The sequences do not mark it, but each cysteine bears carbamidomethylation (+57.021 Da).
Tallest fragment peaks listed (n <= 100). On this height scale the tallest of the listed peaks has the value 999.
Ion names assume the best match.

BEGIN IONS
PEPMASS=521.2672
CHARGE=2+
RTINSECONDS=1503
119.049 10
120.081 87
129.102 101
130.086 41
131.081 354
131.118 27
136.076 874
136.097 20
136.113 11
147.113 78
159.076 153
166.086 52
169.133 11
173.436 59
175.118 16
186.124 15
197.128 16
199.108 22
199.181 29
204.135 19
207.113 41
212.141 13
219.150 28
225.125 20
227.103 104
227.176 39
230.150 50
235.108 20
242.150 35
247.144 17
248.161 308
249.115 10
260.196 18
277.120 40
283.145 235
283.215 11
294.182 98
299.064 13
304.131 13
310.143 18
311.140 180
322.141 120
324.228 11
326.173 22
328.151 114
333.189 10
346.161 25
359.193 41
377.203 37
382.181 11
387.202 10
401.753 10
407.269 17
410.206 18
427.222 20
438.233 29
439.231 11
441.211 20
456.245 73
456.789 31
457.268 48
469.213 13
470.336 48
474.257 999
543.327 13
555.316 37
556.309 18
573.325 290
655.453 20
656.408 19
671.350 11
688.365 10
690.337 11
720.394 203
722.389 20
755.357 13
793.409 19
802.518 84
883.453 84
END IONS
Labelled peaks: 120.081 = immonium F; 129.102 = y1-H2O; 130.086 = y1-NH3; 131.081 = a2; 136.076 = immonium Y; 147.113 = y1; 159.076 = b2; 169.133 = int(VP-CO); 197.128 = int(VP); 199.108 = int(PE-CO); 207.113 = int(AY-CO); 219.150 = int(FV-CO); 227.103 = int(PE); 230.150 = y2-H2O; 235.108 = int(AY); 247.144 = int(FV); 248.161 = y2; 283.145 = int(YF-CO); 304.131 = b3-H2O; 310.143 = int(PET-H2O); 311.140 = int(YF); 322.141 = b3; 326.173 = int(VPE); 328.151 = int(PET); 359.193 = y3-H2O; 377.203 = y3; 410.206 = int(YFV); 427.222 = int(VPET); 441.211 = a4; 456.245 = y4-H2O; 469.213 = b4; 474.257 = y4; 555.316 = y5-H2O; 573.325 = y5; 720.394 = y6; 883.453 = y7
Peptide call: SAYFVPETK - 99%
Mods: none; Chemical formula: C49H72N10O15; Precursor mass error: +1.9 ppm

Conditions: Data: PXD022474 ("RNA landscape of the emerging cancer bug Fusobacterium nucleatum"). The biological material was derived from Fusobacterium nucleatum subsp. nucleatum ATCC 23726. The sample: strain: ATCC 23726. The protein sample was treated with trypsin for digestion. MS/MS on Orbitrap Fusion, fragmentation by HCD.